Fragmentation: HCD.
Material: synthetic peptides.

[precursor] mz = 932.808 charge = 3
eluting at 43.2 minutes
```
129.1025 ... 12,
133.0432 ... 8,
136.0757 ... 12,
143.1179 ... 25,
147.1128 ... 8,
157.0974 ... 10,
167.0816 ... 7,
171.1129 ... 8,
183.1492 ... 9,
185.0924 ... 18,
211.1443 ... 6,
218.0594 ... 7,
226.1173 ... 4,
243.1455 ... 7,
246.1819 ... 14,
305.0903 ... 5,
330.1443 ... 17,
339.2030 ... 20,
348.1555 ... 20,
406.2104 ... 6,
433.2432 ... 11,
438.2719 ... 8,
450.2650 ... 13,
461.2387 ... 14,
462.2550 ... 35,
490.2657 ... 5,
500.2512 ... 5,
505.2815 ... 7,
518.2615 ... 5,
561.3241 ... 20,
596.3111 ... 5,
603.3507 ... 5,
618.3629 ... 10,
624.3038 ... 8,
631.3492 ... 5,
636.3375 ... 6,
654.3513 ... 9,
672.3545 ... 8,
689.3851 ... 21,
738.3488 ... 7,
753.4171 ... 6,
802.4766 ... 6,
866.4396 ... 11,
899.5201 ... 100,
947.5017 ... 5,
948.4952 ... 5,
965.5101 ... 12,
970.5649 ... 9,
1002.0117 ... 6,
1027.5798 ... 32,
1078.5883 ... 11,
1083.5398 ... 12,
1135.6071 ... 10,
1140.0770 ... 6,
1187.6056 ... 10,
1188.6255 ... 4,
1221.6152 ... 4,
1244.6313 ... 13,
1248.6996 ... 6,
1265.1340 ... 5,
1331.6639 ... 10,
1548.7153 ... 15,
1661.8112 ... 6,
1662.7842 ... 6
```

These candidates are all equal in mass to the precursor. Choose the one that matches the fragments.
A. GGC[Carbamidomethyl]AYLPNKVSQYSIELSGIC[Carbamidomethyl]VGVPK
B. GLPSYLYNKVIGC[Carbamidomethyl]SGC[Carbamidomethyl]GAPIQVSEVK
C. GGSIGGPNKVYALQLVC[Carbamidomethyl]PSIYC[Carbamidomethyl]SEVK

B
Count the b and y ions that match: 1 for A, 25 for B and 3 for C.

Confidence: near certain, 99%
Assigned peaks: y8 = 899.5201, y4 = 462.2550, y10 = 1027.5798, a2 = 143.1179, y6 = 689.3851, int PIQ = 339.2030, int PSY = 348.1555, y5 = 561.3241, int PS = 185.0924, int PSY-H2O = 330.1443, y15 = 1548.7153, int LPSY = 461.2387, y2 = 246.1819, y12 = 1244.6313, y8++ = 450.2650, Y immonium = 136.0757, y20++ = 1083.5398, y1-H2O = 129.1025, y13 = 1331.6639, b10 = 1135.6071, y11 = 1187.6056, int PS-CO = 157.0974, y9 = 970.5649, int LP-CO = 183.1492, int PIQVSE = 654.3513, y1 = 147.1128, int PSYLY = 624.3038, int PIQV = 438.2719, C(cam) immonium = 133.0432, y6-NH3 = 672.3545, b2 = 171.1129, int GC[Carbamidomethyl] = 218.0594, int PS-H2O = 167.0816, y10-H2O++ = 505.2815, int PSYLYN = 738.3488, int NK = 243.1455, b11 = 1248.6996, y21++ = 1140.0770, int YNK = 406.2104, int LP = 211.1443, y7 = 802.4766, y16 = 1661.8112, y19++ = 1002.0117, b5 = 518.2615, b5-H2O = 500.2512, a6 = 603.3507, b6 = 631.3492, y23++ = 1265.1340, int GC[Carbamidomethyl]S = 305.0903, a5 = 490.2657, y22++ = 1221.6152, int GAP = 226.1173